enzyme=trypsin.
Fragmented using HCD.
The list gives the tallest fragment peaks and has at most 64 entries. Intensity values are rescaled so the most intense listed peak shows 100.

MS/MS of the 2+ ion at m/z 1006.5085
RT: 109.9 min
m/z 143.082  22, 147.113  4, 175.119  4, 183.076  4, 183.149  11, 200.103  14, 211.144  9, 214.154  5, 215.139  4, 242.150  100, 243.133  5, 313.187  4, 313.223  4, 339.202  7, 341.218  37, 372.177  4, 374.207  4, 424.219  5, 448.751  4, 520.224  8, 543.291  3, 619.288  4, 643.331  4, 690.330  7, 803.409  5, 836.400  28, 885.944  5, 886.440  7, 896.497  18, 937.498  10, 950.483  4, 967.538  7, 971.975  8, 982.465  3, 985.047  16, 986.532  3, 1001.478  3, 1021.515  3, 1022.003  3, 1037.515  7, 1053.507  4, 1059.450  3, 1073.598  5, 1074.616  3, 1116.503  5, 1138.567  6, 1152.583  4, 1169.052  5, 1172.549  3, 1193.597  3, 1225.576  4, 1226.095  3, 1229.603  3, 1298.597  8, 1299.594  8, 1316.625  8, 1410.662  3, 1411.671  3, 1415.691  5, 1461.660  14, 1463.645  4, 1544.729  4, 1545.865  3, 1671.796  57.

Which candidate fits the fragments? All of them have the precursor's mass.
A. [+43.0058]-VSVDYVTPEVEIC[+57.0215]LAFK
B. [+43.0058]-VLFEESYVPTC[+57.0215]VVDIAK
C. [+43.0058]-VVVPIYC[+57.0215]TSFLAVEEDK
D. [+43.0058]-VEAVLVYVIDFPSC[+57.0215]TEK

Option: C; peptide: [+43.0058]-VVVPIYC[+57.0215]TSFLAVEEDK. b and y ions matched: 2 for A, 2 for B, 15 for C and 2 for D.

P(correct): 0.99
Assignments:
147.11 y1
520.22 y4
619.29 y5
690.33 y6
803.41 y7
950.48 y8
1037.52 y9
1138.57 y10
1298.60 y11
1461.66 y12
1671.80 y14
836.40 y14^2+
143.08 b1
242.15 b2
341.22 b3
214.15 a2
313.22 a3
183.15 PI-CO internal
211.14 PI internal
374.21 PIY internal
1299.59 y11 13C